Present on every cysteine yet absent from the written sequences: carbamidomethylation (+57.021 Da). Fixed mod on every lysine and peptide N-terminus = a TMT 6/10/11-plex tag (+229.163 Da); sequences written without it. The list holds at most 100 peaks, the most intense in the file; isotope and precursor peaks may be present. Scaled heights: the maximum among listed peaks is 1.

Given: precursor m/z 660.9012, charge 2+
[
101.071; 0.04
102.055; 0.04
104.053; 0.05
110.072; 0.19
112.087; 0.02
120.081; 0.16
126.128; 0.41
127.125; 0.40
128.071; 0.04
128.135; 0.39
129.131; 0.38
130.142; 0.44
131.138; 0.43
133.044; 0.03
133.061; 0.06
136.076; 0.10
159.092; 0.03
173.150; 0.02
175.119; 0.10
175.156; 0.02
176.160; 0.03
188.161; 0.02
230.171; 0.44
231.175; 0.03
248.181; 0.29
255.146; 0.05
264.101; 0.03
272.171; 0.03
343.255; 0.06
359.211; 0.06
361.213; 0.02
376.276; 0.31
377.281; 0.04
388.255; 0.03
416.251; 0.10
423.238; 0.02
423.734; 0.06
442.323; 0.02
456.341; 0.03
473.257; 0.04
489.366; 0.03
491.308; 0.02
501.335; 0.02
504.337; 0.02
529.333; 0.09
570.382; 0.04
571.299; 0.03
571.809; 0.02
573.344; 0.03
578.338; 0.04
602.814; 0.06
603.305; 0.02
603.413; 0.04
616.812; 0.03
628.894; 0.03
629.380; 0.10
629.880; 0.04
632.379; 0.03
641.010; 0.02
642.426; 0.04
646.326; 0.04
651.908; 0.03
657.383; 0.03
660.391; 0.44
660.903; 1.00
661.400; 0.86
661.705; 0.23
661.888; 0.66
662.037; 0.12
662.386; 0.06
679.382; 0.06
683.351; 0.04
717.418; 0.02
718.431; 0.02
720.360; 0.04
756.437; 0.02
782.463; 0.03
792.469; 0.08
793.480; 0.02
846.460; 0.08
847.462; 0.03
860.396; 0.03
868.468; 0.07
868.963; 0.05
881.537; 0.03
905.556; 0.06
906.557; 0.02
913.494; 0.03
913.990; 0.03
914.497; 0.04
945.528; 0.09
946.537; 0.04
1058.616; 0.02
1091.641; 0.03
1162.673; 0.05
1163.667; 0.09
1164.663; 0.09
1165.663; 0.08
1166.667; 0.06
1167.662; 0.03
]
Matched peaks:
y1 +K 376.276
y2 +D 491.308
y3 +S 578.338
y4 +T 679.382
y5 +L 792.469
y6 +I 905.556
b1 +W 416.251
b2 +I 529.333
b3 +L 642.426
b6 +TSD 945.528
a1 388.255
a2 501.335
precursor-H2O++ 651.908
precursor++ 660.903
imm. W 159.092
cleaved tag 230.171
reporter 126.128
reporter 127.125
reporter 128.135
reporter 129.131
reporter 130.142
reporter 131.138
cleaved tag isotope 231.175
y1 isotope 377.281
precursor++ isotope 661.400
y6 isotope 906.557
b6 isotope 946.537
Likeliest peptide: WILTSDK
Est. probability: 0.99
Modifications: only the fixed ones; Elemental formula: C56[13C]8H103N11[15N]2O16; Error: +1.8 ppm; Matched intensity: 55%; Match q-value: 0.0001; From protein: Complex I intermediate-associated protein 30, mitochondrial (Ndufaf1, A6HPG9); Precursor neutral mass: 1319.788 Da

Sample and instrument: Taxonomy: Rattus norvegicus. The sample: material: adenohypophysis; multiplexed conditions: negative control and GnRH (gonadorelin) treated. Digest: trypsin. Recorded with HCD fragmentation (instrument: Q Exactive HF).